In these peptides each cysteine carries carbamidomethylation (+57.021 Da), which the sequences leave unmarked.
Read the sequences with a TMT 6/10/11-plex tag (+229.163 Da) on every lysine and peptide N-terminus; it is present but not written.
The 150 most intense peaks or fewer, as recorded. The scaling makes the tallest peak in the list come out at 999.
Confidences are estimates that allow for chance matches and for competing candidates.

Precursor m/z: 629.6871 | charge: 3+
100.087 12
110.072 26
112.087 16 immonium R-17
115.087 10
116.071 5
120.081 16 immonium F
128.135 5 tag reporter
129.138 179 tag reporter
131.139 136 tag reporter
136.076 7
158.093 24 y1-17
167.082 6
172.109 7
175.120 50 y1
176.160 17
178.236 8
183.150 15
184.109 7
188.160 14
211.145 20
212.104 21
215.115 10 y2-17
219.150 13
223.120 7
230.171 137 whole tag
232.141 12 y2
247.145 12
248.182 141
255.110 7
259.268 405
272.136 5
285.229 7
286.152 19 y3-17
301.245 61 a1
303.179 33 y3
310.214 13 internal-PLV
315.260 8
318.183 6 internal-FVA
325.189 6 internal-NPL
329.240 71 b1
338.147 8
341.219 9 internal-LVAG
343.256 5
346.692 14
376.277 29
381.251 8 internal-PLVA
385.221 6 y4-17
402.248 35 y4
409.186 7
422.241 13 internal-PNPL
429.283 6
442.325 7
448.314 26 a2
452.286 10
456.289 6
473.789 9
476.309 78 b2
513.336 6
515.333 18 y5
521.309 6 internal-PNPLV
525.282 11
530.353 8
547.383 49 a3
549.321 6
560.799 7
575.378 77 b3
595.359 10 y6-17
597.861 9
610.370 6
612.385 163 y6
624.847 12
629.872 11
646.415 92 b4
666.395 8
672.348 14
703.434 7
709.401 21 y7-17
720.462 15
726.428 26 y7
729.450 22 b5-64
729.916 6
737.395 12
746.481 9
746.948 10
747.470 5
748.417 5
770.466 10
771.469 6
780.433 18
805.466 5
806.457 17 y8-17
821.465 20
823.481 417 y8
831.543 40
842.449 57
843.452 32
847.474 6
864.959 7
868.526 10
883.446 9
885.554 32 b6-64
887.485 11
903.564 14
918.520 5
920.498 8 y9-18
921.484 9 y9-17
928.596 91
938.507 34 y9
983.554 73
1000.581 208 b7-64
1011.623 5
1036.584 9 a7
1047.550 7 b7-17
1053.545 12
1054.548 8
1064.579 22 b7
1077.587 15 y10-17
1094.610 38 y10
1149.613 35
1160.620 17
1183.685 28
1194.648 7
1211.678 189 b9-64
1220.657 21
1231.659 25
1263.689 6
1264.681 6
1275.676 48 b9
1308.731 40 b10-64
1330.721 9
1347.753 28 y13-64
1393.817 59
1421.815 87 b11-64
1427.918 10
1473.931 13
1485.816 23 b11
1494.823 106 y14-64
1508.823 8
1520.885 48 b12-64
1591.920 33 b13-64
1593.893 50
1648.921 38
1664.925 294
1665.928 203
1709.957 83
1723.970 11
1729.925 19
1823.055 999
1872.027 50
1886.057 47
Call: VFVAM[Oxidation]RDPNPLVAGR [very high, 99%]
Mods: oxidation on M5
Formula: C81[13C]4H140N23[15N]O22S
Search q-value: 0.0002
From protein: Riboflavin biosynthesis protein RibD (ribD, P17618)
Protein's organism: Bacillus subtilis

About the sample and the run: The sample was sourced from Bacillus subtilis PY79. The sample: strain: PY79; material: mature spores; extract: high pH reversed-phase peptide fraction; fraction: 8. The proteins had been digested by trypsin. MS/MS acquired on Orbitrap Fusion.